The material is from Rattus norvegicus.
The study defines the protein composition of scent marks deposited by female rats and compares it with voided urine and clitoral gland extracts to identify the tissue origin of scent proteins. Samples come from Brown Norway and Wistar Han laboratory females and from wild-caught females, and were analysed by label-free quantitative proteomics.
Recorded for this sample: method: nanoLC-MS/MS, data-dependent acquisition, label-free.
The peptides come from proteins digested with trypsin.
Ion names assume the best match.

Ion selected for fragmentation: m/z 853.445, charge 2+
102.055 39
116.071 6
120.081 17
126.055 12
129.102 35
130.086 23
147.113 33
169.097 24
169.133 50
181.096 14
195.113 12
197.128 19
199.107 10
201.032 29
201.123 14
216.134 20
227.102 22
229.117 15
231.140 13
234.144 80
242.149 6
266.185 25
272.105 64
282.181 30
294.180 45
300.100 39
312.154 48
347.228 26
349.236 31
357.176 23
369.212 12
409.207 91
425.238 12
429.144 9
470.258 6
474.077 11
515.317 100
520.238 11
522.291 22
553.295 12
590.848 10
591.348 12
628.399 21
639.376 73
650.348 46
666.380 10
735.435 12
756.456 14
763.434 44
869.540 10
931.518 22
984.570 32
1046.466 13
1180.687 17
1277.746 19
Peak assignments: [(147.11, "y1"), (234.14, "y2"), (347.23, "y3"), (515.32, "y5"), (628.40, "y6"), (756.46, "y7"), (869.54, "y8"), (984.57, "y9"), (1180.69, "y11"), (590.85, "y11^2"), (1277.75, "y12"), (639.38, "y12^2"), (201.03, "b2"), (300.10, "b3"), (429.14, "b4"), (129.10, "y1-H2O"), (130.09, "y1-NH3"), (216.13, "y2-H2O"), (272.11, "a3"), (169.10, "PA internal"), (169.13, "PV-CO internal"), (195.11, "PP internal"), (197.13, "PV internal"), (199.11, "EP-CO internal"), (201.12, "LS internal"), (227.10, "EP internal"), (229.12, "VE internal"), (242.15, "IQ internal"), (282.18, "LPA internal"), (294.18, "PPV internal"), (312.15, "PVD internal"), (357.18, "DIQ internal"), (369.21, "PALS internal"), (409.21, "PPVD internal"), (425.24, "PVDI internal"), (470.26, "DIQL internal"), (522.29, "PPVDI internal"), (553.30, "PVDIQ internal"), (650.35, "PPVDIQ internal"), (666.38, "PVDIQL internal"), (102.06, "immonium E"), (591.35, "y11^2 13C")]
Best hit: C(pyrocam)GVEPPVDIQLPALSK (favoured)
Neutral mass: 1704.875 Da